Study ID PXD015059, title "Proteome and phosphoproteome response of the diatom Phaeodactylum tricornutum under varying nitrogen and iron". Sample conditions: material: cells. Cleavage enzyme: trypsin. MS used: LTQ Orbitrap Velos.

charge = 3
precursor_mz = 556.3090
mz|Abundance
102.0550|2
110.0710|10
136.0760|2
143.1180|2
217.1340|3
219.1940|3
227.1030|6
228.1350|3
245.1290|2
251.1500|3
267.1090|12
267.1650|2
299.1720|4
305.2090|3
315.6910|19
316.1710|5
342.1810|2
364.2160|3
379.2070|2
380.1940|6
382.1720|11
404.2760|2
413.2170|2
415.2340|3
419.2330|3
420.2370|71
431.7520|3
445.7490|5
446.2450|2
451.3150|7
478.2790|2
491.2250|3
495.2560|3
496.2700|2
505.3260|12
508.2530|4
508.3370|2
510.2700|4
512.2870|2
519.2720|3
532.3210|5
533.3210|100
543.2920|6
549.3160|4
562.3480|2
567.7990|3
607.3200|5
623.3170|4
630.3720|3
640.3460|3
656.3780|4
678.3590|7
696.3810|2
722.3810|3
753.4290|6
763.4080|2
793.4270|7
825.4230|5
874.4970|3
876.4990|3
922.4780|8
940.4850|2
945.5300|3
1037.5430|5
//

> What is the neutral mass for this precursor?
1665.905 Da; that is (m/z − 1.00728) times 3.

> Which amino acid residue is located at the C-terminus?
Residue: proline (P).

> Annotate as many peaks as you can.
y3 +HEP at 382.1720 | y4 +I at 495.2560 | y5 +Q at 623.3170 | y6 +V at 722.3810 | y7 +A at 793.4270 | y8 +F at 940.4850 | y9 +P at 1037.5430 | y9^2 at 519.2720 | y10^2 +P at 567.7990 | b1 +(itraq8)-D at 420.2370 | b2 +L at 533.3210 | b3 +P at 630.3720 | b5 +PF at 874.4970 | b6 +A at 945.5300 | y2-H2O at 227.1030 | y8-H2O at 922.4780 | y9-H2O^2 at 510.2700 | a2 at 505.3260 | internal PF-CO at 217.1340 | internal VQ at 228.1350 | internal PF at 245.1290 | internal IH at 251.1500 | internal HE at 267.1090 | internal AVQ at 299.1720 | internal PPF at 342.1810 | internal QIH at 379.2070 | internal IHE at 380.1940 | internal PPFA at 413.2170 | internal PFAV at 415.2340 | internal VQIH at 478.2790 | internal QIHE at 508.2530 | internal PPFAV at 512.2870 | internal PFAVQ at 543.2920 | internal PPFAVQ at 640.3460 | internal PFAVQI at 656.3780 | imm E at 102.0550 | imm H at 110.0710 | cleaved tag at 305.2090

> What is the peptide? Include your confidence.
(itraq8)-DLPPFAVQIHEP (0.99)

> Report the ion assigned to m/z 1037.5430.
That's y9 at m/z 1037.5430, in other words the last 9 residues (PFAVQIHEP), charge 1+.

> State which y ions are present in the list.
y3, y4, y5, y6, y7, y8, y9 and y10.